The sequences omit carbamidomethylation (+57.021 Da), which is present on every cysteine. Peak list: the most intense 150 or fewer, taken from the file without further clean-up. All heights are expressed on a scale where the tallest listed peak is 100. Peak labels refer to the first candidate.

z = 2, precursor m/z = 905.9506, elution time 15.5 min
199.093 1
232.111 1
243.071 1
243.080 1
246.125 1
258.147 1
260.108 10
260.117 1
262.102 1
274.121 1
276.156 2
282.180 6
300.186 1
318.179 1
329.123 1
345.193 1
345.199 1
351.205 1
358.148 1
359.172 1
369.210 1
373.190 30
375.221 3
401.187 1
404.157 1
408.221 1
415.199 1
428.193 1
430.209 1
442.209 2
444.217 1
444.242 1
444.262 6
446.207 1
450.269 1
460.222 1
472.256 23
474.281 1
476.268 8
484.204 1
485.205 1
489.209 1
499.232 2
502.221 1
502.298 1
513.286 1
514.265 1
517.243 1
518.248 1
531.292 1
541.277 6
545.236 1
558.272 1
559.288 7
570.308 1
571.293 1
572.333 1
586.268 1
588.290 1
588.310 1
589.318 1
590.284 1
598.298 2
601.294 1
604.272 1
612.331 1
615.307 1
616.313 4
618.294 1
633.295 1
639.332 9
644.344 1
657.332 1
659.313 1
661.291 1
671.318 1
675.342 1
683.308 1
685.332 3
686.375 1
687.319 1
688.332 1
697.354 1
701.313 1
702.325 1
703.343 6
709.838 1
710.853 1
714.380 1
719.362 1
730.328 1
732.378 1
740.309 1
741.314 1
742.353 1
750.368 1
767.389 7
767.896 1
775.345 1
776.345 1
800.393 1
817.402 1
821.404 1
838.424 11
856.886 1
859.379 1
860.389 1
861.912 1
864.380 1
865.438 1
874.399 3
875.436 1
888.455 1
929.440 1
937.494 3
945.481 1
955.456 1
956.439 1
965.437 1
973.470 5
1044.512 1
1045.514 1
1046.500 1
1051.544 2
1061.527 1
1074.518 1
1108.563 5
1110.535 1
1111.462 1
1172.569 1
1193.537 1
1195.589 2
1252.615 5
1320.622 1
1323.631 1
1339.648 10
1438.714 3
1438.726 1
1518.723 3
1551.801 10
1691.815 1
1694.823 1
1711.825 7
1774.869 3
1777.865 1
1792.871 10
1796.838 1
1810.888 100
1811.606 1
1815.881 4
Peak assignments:
mz,ion
276.156,y2
375.221,y3
476.268,y4
639.332,y5
767.389,y6
838.424,y7
937.494,y8
1051.544,y9
1108.563,y10
1195.589,y11
598.298,y11 2+
1252.615,y12
1339.648,y13
1438.714,y14
1551.801,y15
1711.825,y16
260.108,b2
373.190,b3
472.256,b4
559.288,b5
616.313,b6
703.343,b7
874.399,b9
973.470,b10
1044.512,b11
1172.569,b12
258.147,y2-H2O
750.368,y6-NH3
821.404,y7-NH3
618.294,y12-NH3 2+
710.853,y14-H2O 2+
1694.823,y16-NH3
541.277,b5-H2O
685.332,b7-H2O
742.353,b8-H2O
955.456,b10-H2O
956.439,b10-NH3
1518.723,b15-NH3
232.111,a2
345.193,a3
444.262,a4
531.292,a5
945.481,a10
1810.888,prec
246.125,int CL-CO
274.121,int CL
460.222,int CLVS
1045.514,b11 isotope
Call: VCLVSGSGNVAQYTVEK, 0.99
Modified residues: only the fixed ones; Molecular formula: C77H127N21O27S; Calculated monoisotopic mass: 1809.8931 Da; Backbone bonds with an ion: 15 of 16; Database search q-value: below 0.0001; Organism: Akkermansia muciniphila; Measured neutral mass: 1809.887 Da

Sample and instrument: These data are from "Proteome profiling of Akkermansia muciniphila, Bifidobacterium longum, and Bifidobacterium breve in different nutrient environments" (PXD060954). The sample originates from Akkermansia muciniphila ATCC BAA-835. Protease for the digest: trypsin. Mass spectrometer used: timsTOF Pro.